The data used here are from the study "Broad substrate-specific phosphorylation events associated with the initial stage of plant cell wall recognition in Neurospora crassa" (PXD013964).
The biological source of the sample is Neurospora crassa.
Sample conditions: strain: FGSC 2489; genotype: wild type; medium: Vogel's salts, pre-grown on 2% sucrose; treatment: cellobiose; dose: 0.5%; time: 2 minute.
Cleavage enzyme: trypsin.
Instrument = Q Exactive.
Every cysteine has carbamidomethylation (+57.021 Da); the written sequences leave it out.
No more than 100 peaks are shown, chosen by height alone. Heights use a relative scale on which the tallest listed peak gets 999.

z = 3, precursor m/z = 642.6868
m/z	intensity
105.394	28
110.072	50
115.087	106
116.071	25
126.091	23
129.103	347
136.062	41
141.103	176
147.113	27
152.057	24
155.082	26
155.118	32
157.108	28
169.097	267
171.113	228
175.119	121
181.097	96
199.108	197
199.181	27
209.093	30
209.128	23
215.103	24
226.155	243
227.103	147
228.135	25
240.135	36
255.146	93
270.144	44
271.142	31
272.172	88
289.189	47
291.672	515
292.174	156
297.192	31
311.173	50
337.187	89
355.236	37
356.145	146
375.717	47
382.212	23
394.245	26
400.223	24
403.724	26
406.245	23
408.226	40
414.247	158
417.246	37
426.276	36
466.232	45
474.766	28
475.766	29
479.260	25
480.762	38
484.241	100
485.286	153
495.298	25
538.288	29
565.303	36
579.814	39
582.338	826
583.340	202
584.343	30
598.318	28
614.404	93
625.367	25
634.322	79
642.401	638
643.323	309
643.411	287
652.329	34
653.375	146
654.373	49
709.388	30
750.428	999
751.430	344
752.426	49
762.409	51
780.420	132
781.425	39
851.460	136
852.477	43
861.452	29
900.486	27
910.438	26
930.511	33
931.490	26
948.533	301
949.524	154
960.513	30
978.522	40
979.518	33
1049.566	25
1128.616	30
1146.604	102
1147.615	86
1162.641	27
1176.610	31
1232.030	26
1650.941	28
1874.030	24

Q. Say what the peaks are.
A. 175.12 [y1 +R] | 272.17 [y2 +P] | 414.25 [y4 +AA] | 485.29 [y5 +A] | 582.34 [y6 +P] | 291.67 [y6^2] | 653.38 [y7 +A] | 750.43 [y8 +P] | 375.72 [y8^2] | 851.46 [y9 +T] | 948.53 [y10 +P] | 474.77 [y10^2] | 1049.57 [y11 +T] | 226.16 [b2 +KP] | 484.24 [b4 +EE] | 709.39 [b6 +PK] | 780.42 [b7 +A] | 978.52 [b9 +PT] | 538.29 [b10^2 +P] | 1176.61 [b11 +T] | 157.11 [y1-18] | 255.15 [y2-17] | 565.30 [y6-17] | 930.51 [y10-18] | 931.49 [y10-17] | 1128.62 [y12-18] | 209.13 [b2-17] | 337.19 [b3-18] | 169.10 [b3-18^2] | 466.23 [b4-18] | 762.41 [b7-18] | 960.51 [b9-18] | 480.76 [b9-18^2] | 579.81 [b11-18^2] | 752.43 [a7] | 171.11 [int. PT-28] | 181.10 [int. PT-18] | 199.11 [int. PT] | 209.09 [int. PE-18] | 227.10 [int. PE] | 240.14 [int. APA] | 270.14 [int. APT] | 297.19 [int. PKA] | 311.17 [int. APAA] | 356.15 [int. PEE] | 394.25 [int. PKAP] | 408.23 [int. PAPAA] | 479.26 [int. PAPAAA] | 652.33 [int. PEEPKA] | 292.17 [y6^2+i] | 583.34 [y6+i] | 584.34 [y6+2i] | 654.37 [y7+i] | 751.43 [y8+i] | 781.43 [b7+i] | 979.52 [b9+i]

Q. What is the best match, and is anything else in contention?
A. KPEEPKAPTPTPAPAAAPR
Confidence: near certain, 99%

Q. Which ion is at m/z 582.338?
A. The annotation at m/z 582.338 is y6, which stands for the last 6 residues (PAAAPR), charge 1+.

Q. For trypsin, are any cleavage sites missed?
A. 1 (after K6).